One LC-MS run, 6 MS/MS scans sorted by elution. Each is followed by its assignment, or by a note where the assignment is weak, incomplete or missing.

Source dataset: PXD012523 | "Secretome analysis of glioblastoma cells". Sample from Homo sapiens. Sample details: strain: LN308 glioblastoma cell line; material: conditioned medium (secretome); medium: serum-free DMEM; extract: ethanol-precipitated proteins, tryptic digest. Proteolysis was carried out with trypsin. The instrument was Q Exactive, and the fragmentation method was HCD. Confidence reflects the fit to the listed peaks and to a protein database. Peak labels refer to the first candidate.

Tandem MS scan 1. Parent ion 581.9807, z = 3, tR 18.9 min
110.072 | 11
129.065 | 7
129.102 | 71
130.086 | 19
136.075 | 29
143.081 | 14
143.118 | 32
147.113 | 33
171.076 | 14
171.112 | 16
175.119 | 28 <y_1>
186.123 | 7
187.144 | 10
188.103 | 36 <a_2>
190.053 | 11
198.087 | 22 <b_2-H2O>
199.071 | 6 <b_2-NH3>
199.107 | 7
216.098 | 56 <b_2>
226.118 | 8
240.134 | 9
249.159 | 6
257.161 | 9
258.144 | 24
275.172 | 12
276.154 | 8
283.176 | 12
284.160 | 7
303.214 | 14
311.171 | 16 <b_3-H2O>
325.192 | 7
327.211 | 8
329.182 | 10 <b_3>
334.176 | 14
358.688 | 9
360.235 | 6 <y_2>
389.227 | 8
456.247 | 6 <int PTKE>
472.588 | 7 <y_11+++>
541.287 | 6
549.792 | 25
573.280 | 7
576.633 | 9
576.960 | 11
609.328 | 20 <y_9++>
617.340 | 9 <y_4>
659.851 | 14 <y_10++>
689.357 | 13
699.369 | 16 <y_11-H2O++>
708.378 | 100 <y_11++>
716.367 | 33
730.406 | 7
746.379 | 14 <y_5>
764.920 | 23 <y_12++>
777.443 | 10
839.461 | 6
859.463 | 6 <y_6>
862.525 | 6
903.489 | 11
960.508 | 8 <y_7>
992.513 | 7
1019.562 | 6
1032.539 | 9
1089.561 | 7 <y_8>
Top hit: NTLPTKETIEQEK(cam)R
Confidence: tentative
Competing matches: NTLPTKETIEQE(cam)KR - doubtful
The fragments leave the site open.

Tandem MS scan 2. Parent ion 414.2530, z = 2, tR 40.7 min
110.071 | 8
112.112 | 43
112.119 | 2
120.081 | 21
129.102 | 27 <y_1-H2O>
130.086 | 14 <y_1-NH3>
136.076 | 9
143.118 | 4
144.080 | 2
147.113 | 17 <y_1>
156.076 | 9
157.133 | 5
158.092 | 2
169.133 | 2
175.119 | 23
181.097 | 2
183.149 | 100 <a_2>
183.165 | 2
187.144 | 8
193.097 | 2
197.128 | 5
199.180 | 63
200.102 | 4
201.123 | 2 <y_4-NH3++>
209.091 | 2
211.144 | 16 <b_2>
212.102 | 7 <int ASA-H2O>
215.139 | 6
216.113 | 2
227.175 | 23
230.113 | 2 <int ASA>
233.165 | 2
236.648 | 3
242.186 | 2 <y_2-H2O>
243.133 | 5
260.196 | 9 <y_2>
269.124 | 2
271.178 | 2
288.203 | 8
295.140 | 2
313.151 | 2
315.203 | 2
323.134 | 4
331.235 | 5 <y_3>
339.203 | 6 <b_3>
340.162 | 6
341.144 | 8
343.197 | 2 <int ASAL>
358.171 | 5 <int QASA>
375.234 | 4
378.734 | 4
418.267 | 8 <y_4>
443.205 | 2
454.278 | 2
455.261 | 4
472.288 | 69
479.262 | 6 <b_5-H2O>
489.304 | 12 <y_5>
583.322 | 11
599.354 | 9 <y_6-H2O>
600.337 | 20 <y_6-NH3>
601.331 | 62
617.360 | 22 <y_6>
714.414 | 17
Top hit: (+26)-ALQASALK
Confidence: leaning

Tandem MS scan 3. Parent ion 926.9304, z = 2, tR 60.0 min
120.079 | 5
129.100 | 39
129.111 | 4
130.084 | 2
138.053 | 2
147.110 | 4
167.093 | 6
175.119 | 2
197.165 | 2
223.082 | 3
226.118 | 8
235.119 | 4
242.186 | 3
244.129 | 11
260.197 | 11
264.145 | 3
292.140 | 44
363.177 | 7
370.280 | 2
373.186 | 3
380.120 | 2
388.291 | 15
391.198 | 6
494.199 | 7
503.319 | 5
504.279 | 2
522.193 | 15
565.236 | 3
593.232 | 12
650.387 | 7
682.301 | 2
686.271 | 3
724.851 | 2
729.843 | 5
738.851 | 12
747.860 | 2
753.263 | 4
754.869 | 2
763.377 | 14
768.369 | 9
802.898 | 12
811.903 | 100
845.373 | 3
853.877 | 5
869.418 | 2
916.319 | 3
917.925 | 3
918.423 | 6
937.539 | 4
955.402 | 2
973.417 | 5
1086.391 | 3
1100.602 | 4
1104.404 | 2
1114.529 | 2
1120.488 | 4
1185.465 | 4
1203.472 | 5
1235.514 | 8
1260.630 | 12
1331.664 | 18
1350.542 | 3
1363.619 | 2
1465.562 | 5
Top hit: no reliable match

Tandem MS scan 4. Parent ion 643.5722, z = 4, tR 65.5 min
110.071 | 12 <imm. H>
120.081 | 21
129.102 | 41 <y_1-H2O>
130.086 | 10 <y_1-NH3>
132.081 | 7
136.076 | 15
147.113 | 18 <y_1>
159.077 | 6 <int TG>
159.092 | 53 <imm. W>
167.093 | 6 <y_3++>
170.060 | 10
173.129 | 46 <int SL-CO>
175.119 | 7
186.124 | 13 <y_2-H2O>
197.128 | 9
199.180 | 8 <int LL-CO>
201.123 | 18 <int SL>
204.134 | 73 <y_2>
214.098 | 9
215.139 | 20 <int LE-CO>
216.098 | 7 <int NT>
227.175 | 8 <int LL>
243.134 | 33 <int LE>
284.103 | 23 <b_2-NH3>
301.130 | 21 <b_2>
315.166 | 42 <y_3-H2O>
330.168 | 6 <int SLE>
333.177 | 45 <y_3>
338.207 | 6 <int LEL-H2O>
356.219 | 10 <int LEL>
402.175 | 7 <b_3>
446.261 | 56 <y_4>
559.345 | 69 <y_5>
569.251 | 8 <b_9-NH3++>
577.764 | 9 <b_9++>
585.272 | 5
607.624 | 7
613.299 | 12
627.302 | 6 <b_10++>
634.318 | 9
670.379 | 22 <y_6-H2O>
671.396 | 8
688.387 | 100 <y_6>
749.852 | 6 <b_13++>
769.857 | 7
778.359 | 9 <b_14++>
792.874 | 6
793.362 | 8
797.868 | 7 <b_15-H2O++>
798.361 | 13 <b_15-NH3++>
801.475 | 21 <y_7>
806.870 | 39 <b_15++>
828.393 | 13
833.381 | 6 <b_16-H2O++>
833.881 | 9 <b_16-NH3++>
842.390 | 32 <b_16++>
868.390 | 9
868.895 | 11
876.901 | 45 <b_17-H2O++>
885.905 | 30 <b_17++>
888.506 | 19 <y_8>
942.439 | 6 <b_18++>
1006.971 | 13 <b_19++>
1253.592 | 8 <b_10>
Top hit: WNTEDKVSH(cam)VSTGGGASLELLEGK
Confidence: tentative
Competing matches: WNTEDK(cam)VSHVSTGGGASLELLEGK - doubtful; WNTE(cam)DKVSHVSTGGGASLELLEGK - doubtful
The fragments leave the site open.

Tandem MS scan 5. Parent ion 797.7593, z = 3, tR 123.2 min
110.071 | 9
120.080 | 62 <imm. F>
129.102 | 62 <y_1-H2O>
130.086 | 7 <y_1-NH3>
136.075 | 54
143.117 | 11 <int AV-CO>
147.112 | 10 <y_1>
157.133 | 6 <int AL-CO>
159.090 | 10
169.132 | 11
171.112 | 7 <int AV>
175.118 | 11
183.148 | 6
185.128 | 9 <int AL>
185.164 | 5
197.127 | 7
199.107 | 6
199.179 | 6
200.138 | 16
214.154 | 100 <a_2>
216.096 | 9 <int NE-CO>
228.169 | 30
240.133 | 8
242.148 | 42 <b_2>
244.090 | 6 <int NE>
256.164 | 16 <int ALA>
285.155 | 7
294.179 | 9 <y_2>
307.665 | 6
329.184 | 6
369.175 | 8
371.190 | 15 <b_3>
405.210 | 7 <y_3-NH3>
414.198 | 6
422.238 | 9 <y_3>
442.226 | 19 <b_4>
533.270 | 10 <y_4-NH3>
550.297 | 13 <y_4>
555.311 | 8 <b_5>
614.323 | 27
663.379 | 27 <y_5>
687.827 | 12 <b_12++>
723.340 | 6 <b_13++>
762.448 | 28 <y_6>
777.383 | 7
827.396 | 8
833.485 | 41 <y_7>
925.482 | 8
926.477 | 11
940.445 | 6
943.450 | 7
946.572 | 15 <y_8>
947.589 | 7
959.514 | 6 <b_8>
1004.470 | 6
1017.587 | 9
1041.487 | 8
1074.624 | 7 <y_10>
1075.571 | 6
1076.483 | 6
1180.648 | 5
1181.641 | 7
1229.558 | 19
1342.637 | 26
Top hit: (cam)-AIEALKEFNEDGALAVLQQFK
Confidence: leaning

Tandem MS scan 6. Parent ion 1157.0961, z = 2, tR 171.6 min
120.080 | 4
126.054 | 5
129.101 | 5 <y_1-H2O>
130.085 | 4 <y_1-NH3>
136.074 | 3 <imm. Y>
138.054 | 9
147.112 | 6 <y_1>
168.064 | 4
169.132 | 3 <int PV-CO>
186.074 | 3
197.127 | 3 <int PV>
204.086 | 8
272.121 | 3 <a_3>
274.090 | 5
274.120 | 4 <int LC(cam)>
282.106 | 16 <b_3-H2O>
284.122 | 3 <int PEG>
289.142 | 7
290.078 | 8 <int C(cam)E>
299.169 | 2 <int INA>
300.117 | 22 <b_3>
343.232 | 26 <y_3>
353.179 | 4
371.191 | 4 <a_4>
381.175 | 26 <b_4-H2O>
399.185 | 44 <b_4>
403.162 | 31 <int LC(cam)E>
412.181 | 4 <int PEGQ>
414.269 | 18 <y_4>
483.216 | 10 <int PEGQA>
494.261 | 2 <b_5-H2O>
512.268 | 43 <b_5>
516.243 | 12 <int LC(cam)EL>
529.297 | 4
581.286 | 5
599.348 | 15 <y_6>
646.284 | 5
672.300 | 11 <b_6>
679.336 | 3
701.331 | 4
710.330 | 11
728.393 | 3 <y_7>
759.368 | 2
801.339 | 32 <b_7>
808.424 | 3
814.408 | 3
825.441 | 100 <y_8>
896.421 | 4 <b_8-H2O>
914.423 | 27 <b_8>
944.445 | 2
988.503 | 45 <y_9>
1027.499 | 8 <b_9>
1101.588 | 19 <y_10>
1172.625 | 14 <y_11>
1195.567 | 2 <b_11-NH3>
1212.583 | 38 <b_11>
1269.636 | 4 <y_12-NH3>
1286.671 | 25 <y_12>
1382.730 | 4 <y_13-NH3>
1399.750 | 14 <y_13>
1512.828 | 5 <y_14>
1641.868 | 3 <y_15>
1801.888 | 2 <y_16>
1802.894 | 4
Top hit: (+26)-DGTVLC(cam)ELINALYPEGQAPVK
Confidence: fairly confident
Matched intensity: 88%; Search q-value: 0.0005; Protein match: Transgelin-2 (TAGLN2, P37802)